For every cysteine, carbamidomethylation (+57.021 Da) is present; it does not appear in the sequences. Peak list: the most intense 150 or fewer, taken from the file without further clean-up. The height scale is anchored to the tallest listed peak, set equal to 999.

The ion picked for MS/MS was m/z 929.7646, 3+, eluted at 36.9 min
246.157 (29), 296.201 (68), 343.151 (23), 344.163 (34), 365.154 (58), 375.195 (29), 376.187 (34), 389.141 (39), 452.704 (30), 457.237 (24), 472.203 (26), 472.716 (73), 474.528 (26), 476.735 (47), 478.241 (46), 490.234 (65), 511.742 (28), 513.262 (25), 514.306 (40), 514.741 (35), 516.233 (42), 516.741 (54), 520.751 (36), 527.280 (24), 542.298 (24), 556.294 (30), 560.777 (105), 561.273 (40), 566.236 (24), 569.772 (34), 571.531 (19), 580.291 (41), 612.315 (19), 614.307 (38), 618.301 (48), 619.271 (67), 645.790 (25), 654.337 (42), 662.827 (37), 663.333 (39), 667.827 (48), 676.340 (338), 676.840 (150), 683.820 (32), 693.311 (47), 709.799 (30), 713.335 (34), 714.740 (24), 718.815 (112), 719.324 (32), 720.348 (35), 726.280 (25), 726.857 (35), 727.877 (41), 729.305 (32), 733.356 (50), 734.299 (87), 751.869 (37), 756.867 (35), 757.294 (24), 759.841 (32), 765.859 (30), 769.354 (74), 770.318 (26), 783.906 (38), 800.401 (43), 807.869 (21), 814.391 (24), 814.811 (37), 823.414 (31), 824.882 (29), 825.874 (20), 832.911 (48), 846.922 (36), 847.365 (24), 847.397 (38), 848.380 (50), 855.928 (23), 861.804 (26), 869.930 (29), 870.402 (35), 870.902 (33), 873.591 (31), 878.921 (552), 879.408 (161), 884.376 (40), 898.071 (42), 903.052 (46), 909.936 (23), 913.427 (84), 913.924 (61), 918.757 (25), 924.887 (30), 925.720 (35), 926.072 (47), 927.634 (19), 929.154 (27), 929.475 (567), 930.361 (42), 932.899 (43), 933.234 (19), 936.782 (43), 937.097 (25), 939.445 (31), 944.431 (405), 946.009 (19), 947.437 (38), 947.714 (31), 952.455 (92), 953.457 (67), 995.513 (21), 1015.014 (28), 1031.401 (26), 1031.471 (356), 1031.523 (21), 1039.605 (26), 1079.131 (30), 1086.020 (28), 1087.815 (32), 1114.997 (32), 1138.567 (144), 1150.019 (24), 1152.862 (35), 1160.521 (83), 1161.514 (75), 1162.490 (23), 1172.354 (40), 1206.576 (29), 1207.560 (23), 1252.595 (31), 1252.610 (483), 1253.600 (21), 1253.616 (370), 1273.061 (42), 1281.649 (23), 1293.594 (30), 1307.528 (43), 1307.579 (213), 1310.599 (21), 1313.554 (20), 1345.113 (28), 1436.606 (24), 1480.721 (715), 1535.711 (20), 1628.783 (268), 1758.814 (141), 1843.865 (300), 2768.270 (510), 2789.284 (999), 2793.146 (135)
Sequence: VPVM[Oxidation]VGHSESVNVEFESPLDEDEAR (prob. 0.99)
Calculated monoisotopic mass: 2786.2705 Da | Precursor mass error: +0.5 ppm | Explained intensity: 43% | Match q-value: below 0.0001 | From protein: Aspartate-semialdehyde dehydrogenase (asd, A0A0H3C356) | Organism: Caulobacter vibrioides | Observed mass: 2786.272 Da | Residues the ladder does not order: V1-V3, M4-V5, G6-S8, S10-V11, A24-R25
Peak identities: y2+ 246.157; y3+ 375.195; y4+ 490.234; y5+ 619.271; y6+ 734.299; y7+ 847.397; y8+ 944.431; y8++ 472.716; y9+ 1031.471; y9++ 516.233; y10+ 1160.521; y11+ 1307.579; y12+ 1436.606; y12++ 718.815; y13+ 1535.711; b3+ 296.201; b5+ 542.298; b8+ 823.414; b9+ 952.455; b9++ 476.735; b11+ 1138.567; b11++ 569.772; b12+ 1252.595; b13++ 676.340; b14+ 1480.721; b15++ 814.391; b16++ 878.921; b17+ 1843.865; y11-NH3++ 645.790; y12-H2O++ 709.799; y13-NH3++ 759.841; y20-NH3++ 1114.997; b11-H2O++ 560.777; b12-NH3++ 618.301; b13-NH3++ 667.827; b16-NH3++ 870.402; b17-H2O++ 913.427; a5+ 514.306; internal PVM[Oxidation] 344.163; internal VEF 376.187; b13++ M+1 676.840; b16-NH3++ M+1 870.902; b17-H2O++ M+1 913.924; b9+ M+1 953.457; y10+ M+1 1161.514; b12+ M+1 1253.600

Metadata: The specimen is from Caulobacter vibrioides NA1000. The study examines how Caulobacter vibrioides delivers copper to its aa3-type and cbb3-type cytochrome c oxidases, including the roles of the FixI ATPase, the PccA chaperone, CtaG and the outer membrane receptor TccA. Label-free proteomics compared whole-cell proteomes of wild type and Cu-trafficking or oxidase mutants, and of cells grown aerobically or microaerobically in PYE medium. Conditions of this sample: strain: NA1000; material: whole cells. Proteolysis was carried out with trypsin. Instrument = timsTOF Pro.